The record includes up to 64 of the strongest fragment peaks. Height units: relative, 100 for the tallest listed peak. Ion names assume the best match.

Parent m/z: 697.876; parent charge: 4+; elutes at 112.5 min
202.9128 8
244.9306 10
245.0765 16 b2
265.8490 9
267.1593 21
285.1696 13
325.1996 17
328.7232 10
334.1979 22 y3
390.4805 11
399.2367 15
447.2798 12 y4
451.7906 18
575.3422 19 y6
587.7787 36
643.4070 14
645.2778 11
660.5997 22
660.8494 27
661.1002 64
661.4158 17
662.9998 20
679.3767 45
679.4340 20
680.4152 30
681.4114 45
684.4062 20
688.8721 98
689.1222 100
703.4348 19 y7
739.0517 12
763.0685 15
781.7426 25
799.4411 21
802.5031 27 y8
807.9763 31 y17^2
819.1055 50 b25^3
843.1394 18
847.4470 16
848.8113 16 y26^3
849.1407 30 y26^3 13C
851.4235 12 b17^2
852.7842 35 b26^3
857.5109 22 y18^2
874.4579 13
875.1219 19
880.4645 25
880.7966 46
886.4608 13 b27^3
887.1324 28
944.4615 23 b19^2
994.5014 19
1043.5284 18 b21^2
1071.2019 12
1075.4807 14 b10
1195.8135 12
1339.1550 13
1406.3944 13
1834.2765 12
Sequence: DELDSTVESVVGAVKATGEVVKAGITTL
Reliability: good
Matched intensity: 27%
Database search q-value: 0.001
Peptide ends: one end was not made by the enzyme
Order not fixed by the main ion series: D1-E2, L3-V10, G12-T17, G18-E19, A23-G24

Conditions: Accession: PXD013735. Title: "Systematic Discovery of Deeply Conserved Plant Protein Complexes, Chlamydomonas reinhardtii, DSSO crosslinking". The sample originates from Chlamydomonas reinhardtii. Sample details: run type: fraction series; strain: UTEX 90; material: whole-cell native extract; treatment: DSSO crosslinking (0.5 mM, 1 hour); extract: size exclusion chromatography fraction of native extract; fraction: SEC fraction 14. The peptides come from proteins digested with chymotrypsin. For these measurements the instrument was Orbitrap Fusion Lumos and fragmentation was done by CID.